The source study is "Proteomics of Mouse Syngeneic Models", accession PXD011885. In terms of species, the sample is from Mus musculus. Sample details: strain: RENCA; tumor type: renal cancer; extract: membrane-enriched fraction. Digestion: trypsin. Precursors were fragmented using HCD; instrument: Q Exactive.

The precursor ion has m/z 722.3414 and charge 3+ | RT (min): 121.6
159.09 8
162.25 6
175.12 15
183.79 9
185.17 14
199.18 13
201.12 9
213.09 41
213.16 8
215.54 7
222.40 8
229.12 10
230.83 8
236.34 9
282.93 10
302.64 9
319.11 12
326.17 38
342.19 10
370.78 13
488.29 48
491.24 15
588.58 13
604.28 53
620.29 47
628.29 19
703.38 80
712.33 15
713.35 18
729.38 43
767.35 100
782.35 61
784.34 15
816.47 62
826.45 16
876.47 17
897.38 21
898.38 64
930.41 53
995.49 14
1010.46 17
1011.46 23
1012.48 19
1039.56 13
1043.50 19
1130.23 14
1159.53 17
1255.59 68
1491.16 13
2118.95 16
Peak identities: 175.12 = y1 +R, 491.24 = y4 +NAM, 620.29 = y5 +E, 767.35 = y6 +F, 930.41 = y7 +Y, 1043.50 = y8 +L, 1255.59 = y10 +PD, 628.29 = y10 2+, 713.35 = y12 2+ +AV, 326.17 = internal-PDL
Top candidate: VFNDYTAVPDLYFENAMR
ID confidence: 90%
Mods: none; Molecular formula: C99H141N23O30S; Mass error: +4.1 ppm; Protein: Endothelin-converting enzyme 1 (Ece1, Q4PZA2); Organism: Mus musculus; Precursor neutral mass: 2164.002 Da; Residues the ladder does not order: V1-T6, A7-V8, P9-D10, N15-M17